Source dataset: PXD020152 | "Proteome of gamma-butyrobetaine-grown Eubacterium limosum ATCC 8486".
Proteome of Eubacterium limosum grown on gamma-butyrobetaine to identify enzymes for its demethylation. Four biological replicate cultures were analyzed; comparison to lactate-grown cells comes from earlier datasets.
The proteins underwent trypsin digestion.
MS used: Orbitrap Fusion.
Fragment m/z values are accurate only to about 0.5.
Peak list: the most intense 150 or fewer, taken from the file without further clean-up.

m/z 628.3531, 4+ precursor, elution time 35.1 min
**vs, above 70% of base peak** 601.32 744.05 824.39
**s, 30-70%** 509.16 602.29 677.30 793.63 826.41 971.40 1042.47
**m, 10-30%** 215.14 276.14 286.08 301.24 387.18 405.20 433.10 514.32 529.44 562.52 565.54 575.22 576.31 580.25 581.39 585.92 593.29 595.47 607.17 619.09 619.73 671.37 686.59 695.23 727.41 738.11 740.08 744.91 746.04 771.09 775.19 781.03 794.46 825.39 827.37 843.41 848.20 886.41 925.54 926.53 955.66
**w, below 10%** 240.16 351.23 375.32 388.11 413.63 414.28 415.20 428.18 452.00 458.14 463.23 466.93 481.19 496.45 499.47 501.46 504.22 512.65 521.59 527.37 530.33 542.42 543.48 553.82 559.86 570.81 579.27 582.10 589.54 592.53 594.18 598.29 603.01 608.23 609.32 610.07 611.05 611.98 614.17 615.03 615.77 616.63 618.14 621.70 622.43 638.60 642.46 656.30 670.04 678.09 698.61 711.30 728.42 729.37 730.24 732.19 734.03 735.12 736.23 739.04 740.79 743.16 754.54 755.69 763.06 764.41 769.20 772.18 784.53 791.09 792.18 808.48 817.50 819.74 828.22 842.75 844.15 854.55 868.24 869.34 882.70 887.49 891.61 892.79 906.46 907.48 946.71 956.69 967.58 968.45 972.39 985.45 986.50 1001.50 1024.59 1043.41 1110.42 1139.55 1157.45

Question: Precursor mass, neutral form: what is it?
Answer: 2509.383 Da, which is the difference m/z − 1.00728 multiplied by 4.

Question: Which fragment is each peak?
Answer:
mz,ion
276.14,y2
405.20,y3
504.22,y4
601.32,y5
301.24,y5++
1001.50,y9
621.70,y11++
415.20,y11+++
686.59,y12++
744.05,y13++
793.63,y14++
529.44,y14+++
843.41,y15++
595.47,y16+++
1042.47,y19++
695.23,y19+++
781.03,y21+++
428.18,b4
598.29,b6
727.41,b7
826.41,b8
925.54,b9
1024.59,b10
1139.55,b11
848.20,b16++
891.61,b17++
955.66,b18++
387.18,y3-H2O
580.25,b6-H2O
581.39,b6-NH3
388.11,y3-H2O iso1
602.29,y5 iso1
728.42,b7 iso1
827.37,b8 iso1
926.53,b9 iso1

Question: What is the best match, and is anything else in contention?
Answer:
1) GIEKAVEVVVDELKANSKPVETR: confident

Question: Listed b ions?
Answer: b4, b6, b7, b8, b9, b10, b11, b16, b17 and b18.